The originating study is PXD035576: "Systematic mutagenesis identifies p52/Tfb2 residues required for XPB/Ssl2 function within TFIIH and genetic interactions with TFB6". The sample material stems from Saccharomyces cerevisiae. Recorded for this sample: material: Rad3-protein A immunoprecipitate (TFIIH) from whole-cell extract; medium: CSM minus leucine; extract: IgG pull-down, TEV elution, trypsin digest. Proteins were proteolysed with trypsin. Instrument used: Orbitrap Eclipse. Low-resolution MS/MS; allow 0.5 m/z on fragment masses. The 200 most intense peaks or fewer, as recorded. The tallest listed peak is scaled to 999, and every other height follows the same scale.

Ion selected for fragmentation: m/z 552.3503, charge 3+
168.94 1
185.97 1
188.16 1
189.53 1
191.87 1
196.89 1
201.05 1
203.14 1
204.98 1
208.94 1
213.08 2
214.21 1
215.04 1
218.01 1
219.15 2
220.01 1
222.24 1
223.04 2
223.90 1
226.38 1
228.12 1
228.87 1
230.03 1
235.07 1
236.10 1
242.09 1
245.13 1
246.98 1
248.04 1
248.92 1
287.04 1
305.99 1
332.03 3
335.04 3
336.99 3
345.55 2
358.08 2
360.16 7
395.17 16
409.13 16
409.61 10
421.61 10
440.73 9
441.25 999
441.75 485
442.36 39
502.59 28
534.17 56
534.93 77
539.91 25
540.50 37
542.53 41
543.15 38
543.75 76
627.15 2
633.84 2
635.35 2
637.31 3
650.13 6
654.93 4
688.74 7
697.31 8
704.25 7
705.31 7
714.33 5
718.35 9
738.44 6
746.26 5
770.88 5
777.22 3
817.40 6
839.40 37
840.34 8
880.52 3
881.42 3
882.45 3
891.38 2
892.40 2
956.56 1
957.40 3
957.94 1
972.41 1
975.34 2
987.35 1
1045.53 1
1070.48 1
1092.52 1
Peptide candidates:
  NFTVLRKLNLVPIK [60%]
Precursor neutral mass: 1654.029 Da
Peak identities: 534.93 b9-18^2; 543.75 b9^2